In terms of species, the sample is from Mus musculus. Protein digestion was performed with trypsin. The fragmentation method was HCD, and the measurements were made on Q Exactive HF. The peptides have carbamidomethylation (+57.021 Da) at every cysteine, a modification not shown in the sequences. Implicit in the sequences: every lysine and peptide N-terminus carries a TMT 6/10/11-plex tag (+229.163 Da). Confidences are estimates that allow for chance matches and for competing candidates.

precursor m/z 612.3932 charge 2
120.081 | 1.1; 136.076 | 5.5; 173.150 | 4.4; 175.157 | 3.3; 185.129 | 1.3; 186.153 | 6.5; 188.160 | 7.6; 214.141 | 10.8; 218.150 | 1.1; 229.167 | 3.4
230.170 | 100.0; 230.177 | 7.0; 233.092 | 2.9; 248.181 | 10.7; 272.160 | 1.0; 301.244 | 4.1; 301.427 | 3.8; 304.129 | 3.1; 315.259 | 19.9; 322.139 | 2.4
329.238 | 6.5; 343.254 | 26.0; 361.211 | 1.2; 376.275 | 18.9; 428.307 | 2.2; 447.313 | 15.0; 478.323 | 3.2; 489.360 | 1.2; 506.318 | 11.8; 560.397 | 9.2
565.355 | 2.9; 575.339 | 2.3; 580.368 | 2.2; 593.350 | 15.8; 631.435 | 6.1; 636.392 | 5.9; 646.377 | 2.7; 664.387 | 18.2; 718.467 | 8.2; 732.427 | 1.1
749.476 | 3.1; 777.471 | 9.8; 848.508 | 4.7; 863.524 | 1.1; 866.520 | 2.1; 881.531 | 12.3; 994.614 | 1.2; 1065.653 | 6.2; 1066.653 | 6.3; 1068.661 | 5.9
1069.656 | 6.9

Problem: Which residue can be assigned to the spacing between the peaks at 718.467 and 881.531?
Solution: Peak-to-peak difference 163.064; matches tyrosine (Y), residue mass 163.063.

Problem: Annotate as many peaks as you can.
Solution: y1 +K = 376.275 | y2 +A = 447.313 | y3 +L = 560.397 | y4 +A = 631.435 | y5 +S = 718.467 | y6 +Y = 881.531 | b1 +L = 343.254 | b2 +Y = 506.318 | b3 +S = 593.350 | b4 +A = 664.387 | b5 +L = 777.471 | b6 +A = 848.508 | y6-18 = 863.524 | b3-18 = 575.339 | b4-18 = 646.377 | a1 = 315.259 | a2 = 478.323 | a3 = 565.355 | a4 = 636.392 | a5 = 749.476 | int. AL = 185.129 | int. SAL = 272.160 | int. YSA-18 = 304.129 | int. YSA = 322.139 | immonium Y = 136.076 | cleaved tag = 230.170

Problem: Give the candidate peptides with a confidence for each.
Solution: LYSALAK - very high